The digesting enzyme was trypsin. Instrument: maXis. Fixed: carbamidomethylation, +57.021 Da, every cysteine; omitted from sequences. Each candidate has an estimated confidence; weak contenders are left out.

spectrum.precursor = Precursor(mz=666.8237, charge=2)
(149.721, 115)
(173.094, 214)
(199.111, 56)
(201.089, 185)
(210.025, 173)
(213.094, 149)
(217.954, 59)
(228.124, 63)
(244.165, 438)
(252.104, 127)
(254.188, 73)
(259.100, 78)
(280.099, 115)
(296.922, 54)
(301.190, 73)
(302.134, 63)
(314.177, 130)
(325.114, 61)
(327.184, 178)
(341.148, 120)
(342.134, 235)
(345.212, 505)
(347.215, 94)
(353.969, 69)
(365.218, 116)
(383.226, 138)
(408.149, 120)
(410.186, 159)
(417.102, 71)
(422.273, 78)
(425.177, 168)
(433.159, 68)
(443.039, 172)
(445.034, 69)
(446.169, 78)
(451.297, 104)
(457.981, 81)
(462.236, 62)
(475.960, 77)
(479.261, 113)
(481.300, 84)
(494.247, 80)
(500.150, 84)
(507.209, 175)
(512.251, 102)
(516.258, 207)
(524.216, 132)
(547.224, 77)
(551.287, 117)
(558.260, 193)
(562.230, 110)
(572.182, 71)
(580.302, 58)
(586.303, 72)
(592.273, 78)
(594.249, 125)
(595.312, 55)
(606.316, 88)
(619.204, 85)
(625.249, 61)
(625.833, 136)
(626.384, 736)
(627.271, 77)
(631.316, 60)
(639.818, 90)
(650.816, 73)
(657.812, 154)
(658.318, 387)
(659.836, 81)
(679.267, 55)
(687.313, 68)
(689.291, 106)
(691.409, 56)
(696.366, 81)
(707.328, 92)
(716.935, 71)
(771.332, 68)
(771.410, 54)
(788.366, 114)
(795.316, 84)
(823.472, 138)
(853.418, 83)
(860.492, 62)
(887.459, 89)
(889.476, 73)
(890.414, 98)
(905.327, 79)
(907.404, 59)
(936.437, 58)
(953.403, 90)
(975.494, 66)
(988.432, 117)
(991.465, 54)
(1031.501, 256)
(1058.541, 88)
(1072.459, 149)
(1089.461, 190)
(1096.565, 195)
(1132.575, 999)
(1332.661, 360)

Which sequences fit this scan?
AETGSNM[Oxidation]PAITPK
Match confidence: 99%
Competing matches: n/a

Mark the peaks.
244.165: y(2)
345.212: y(3)
626.384: y(6)
887.459: y(8)
1031.501: y(10)
516.258: y(10)++
1132.575: y(11)
631.316: y(12)++
201.089: b(2)
302.134: b(3)
988.432: b(10)
341.148: b(4)-H2O
1072.459: b(11)-NH3
173.094: a(2)
657.812: parent-H2O++
658.318: parent-NH3++
383.226: int PAIT
446.169: int SNM[Oxidation]P

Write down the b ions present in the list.
b2, b3 and b10.

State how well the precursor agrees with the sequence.
The calculated value is m/z 666.8268, and the resulting error is -4.7 ppm.